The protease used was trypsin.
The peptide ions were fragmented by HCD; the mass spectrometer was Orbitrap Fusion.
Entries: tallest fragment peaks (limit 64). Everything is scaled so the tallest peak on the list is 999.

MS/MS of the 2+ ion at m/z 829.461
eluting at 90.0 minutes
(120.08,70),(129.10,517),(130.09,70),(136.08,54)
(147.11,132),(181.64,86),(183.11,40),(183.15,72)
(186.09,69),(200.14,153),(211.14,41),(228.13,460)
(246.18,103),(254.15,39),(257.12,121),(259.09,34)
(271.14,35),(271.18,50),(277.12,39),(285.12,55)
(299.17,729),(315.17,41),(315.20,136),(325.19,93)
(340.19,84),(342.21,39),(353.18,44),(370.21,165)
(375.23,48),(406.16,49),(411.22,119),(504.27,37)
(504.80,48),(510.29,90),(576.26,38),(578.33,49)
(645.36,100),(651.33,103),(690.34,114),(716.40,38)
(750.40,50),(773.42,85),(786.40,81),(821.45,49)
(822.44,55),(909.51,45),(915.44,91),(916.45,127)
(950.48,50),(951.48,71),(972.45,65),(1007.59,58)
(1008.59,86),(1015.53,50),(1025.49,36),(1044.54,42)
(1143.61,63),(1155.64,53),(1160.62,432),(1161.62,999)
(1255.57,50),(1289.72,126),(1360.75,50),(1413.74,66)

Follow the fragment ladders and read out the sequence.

The neutral mass of the precursor (m/z 829.461, 2+) is 1656.907 Da.

The y-ion series, read from the C-terminus, with a start of 19.018 (water plus a proton):
y1 147.11: +128.09 = K
y2 246.18: +99.07 = V
y3 375.23: +129.05 = E
y4 504.27: +129.04 = E
y5 651.33: +147.06 = F
y6 750.40: +99.07 = V
y7 821.45: +71.05 = A
y8 950.48: +129.03 = E
y10 1160.62: +210.14 = maybe L/I + P; order not shown
Gap between the last y ion and the whole peptide (MH+): 497.29 = a stretch that the mass alone does not identify

Beginning at a proton (1.007), read the b ions from the N-terminus:
b2 228.13: +227.12 = maybe A + R, or L/I + N, or Q + V; order not shown
b3 299.17: +71.04 = A
b4 370.21: +71.04 = A
b(n) 1007.59: +637.38 = a stretch that the mass alone does not identify

The complement of y 1160.62 lies 128.09 from b 370.21: K

Putting the steps together: (227.12 Da)AAK(210.14 Da)EAVFEEVK. This is not a full sequence.

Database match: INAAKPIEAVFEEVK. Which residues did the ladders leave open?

IN accounts for the 227.12 gap (calc. 227.127).
PI accounts for the 210.14 gap (calc. 210.137).
Whole peptide: calculated 1656.909 Da, measured 1656.907.

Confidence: almost certain
Peak annotations:
imm(F): 120.08
y1-H2O: 129.10
y1-NH3: 130.09
y1: 147.11
internal PI-CO: 183.15
internal NA: 186.09
a2: 200.14
internal PI: 211.14
b2: 228.13
y2: 246.18
internal NAA: 257.12
internal EE: 259.09
a3: 271.18
internal FE: 277.12
b3: 299.17
internal PIE: 340.19
a4: 342.21
b4-NH3: 353.18
b4: 370.21
y3: 375.23
internal FEE: 406.16
y7²⁺: 411.22
y4: 504.27
internal PIEAV: 510.29
b6-NH3: 578.33
y5: 651.33
y6: 750.40
y7: 821.45
y8: 950.48
b10: 1007.59
y10-NH3: 1143.61
y10: 1160.62
y13-NH3: 1413.74